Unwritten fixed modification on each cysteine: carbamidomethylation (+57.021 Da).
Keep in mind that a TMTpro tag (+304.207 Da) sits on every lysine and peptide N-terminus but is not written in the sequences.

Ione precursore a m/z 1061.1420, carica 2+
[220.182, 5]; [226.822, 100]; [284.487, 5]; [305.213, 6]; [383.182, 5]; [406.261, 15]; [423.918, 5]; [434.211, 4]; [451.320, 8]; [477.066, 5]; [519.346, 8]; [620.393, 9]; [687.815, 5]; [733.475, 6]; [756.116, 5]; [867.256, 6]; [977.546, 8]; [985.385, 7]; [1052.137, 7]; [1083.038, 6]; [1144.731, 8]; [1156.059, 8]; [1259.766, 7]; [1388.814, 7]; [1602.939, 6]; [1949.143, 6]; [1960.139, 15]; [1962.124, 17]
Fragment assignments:
| m/z | ion |
|---|---|
| 451.320 | y1 |
| 1144.731 | y4 |
| 1259.766 | y5 |
| 1388.814 | y6 |
| 1602.939 | y8 |
| 406.261 | b1 |
| 519.346 | b2 |
| 620.393 | b3 |
| 733.475 | b4 |
| 977.546 | b6 |
| 1052.137 | prec-H2O^2 |
| 305.213 | whole tag |
Assignment: TITLEDFNKK
How sure: very high, 99%
Theoretical neutral mass: 2120.2663 Da | Precursor mass error: +1.5 ppm | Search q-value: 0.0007 | Protein match: peptidylprolyl isomerase (ppiD, Q6MRQ5) | Position in protein: 31-40 | Protein's organism: Bdellovibrio bacteriovorus | Observed mass: 2120.269 Da | Order not fixed by the main ion series: F7-K9

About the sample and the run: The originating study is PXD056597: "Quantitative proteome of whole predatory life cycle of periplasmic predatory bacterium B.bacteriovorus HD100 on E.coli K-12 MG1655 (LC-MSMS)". The material is from Bdellovibrio bacteriovorus HD100. The sample: strain: HD100 and K-12 MG1655; material: cell pellet; genotype: wild type; medium: Ca/HEPES buffer. Cleaved with trypsin. Acquired on Orbitrap Fusion Lumos.